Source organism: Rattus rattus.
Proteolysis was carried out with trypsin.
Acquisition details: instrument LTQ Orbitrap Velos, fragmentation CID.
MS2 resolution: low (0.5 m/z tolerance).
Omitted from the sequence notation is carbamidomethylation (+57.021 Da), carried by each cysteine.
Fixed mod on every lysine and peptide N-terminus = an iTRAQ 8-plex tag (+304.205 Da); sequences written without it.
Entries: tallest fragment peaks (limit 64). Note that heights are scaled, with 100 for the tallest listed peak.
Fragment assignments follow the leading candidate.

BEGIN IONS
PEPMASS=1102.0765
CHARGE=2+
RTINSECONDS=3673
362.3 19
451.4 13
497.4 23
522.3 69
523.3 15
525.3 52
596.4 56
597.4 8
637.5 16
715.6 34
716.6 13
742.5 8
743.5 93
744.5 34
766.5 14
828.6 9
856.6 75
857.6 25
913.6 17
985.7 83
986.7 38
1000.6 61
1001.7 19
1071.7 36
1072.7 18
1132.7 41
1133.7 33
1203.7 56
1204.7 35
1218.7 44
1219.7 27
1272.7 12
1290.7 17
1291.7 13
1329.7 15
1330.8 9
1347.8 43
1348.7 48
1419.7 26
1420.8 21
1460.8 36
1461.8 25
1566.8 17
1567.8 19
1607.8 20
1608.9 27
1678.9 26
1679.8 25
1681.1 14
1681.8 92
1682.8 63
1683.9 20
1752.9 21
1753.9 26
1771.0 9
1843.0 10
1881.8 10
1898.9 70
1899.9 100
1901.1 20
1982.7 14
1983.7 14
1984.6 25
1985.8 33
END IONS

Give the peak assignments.
mz,ion
451.4,y1
522.3,y2
637.5,y3
766.5,y4
913.6,y5
1000.6,y6
1071.7,y7
1218.7,y8
1347.8,y9
1460.8,y10
1607.8,y11
1678.9,y12
362.3,b1
525.3,b2
596.4,b3
743.5,b4
856.6,b5
985.7,b6
1132.7,b7
1203.7,b8
1290.7,b9
1566.8,b11
1681.8,b12
1752.9,b13
1329.7,y9-18
1272.7,b9-18
1419.7,b10-18
497.4,a2
828.6,a5
523.3,y2 isotope
597.4,b3 isotope
744.5,b4 isotope
857.6,b5 isotope
986.7,b6 isotope
1001.7,y6 isotope
1072.7,y7 isotope
1133.7,b7 isotope
1204.7,b8 isotope
1219.7,y8 isotope
1291.7,b9 isotope
1420.8,b10-18 isotope
1461.8,y10 isotope
1567.8,b11 isotope
1679.8,y12 isotope
1682.8,b12 isotope
1753.9,b13 isotope

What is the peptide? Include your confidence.
GYAFIEFASFEDAK, 99%

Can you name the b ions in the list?
b1, b2, b3, b4, b5, b6, b7, b8, b9, b11, b12 and b13.